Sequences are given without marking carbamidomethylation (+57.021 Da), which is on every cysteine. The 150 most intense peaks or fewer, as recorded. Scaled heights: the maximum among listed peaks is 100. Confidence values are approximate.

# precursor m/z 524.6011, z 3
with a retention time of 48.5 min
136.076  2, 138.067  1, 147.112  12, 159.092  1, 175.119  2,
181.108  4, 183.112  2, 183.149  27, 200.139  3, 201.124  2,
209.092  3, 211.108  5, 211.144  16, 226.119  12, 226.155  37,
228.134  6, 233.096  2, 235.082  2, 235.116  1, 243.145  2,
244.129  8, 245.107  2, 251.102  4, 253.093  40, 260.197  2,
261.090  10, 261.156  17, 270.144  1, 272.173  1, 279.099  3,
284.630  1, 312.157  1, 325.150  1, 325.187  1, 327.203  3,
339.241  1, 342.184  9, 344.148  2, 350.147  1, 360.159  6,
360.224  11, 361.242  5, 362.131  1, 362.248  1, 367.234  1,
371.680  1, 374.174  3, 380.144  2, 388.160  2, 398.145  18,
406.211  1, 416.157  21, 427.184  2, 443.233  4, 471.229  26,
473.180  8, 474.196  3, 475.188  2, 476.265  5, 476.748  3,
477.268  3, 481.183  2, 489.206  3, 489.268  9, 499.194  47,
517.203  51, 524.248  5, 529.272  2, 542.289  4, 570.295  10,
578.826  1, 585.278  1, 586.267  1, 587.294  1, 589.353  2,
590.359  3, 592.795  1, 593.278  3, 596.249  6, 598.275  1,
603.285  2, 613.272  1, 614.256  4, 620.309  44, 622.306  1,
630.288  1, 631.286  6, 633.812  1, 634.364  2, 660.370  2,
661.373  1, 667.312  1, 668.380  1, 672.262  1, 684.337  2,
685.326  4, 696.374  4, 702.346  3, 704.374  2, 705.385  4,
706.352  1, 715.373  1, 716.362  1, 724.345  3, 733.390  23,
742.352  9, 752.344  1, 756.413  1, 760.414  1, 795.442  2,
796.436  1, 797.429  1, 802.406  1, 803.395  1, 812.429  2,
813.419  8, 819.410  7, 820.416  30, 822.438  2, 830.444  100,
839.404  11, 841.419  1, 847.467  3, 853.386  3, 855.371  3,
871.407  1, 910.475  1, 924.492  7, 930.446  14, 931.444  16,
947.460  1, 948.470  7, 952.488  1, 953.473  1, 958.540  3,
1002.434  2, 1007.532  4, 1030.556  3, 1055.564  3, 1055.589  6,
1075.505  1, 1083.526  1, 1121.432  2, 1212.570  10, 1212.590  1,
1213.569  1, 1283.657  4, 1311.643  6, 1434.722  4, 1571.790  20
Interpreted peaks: y1 = 147.11 | y2 = 261.16 | y3 = 360.22 | y4 = 489.27 | y5 = 620.31 | y6 = 733.39 | y7 = 830.44 | y8 = 958.54 | y9 = 1055.59 | y10²⁺ = 578.83 | y12 = 1434.72 | b2 = 253.09 | b3 = 416.16 | b4 = 517.20 | b5 = 614.26 | b6 = 742.35 | b6²⁺ = 371.68 | b7 = 839.40 | b8 = 952.49 | b8²⁺ = 476.75 | b9 = 1083.53 | b10 = 1212.57 | b11 = 1311.64 | y2-H2O = 243.15 | y2-NH3 = 244.13 | y5-NH3 = 603.29 | y6-NH3 = 716.36 | y7-H2O = 812.43 | y7-NH3 = 813.42 | b2-H2O = 235.08 | b3-H2O = 398.15 | b4-H2O = 499.19 | b5-H2O = 596.25 | b6-H2O = 724.35 | b10-NH3²⁺ = 598.28 | a3 = 388.16 | a4 = 489.21 | a8 = 924.49 | p = 1571.79 | internal-PI-CO = 183.15 | internal-PI = 211.14 | internal-PK = 226.16 | internal-ME-CO = 233.10 | internal-DY-CO = 251.10 | internal-ME = 261.09 | internal-DY = 279.10 | internal-TPK = 327.20 | internal-KPI = 339.24 | internal-PIM = 342.18 | internal-MEV = 360.16 | internal-IME = 374.17 | internal-DYT = 380.14 | internal-PIME = 471.23 | internal-PIMEV = 570.30 | internal-PIMEVN = 684.34 | internal-PKPIME = 696.37 | immonium Y = 136.08 | b10 M+1 = 1213.57
Candidate: HDYTPKPIMEVNK
ID confidence: almost certain
PTMs: none
Chemical formula: C70H110N18O21S
Explained intensity: 72%
Protein match: Protein FAM154B (g.17427, A0A1B6FNK7)
Location: 134-146
Residues whose order the peaks leave open: none

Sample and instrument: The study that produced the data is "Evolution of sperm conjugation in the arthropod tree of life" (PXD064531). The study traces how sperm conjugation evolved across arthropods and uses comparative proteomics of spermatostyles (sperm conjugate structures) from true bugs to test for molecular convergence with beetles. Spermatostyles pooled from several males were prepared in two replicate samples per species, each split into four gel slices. Recorded for this sample: organism: Cuerna striata; material: spermatostyles (pooled from several males); extract: SDS-PAGE gel slice, in-gel tryptic digest; fraction: gel slice 2. Proteins were digested with trypsin. Acquisition instrument: Orbitrap Fusion Lumos.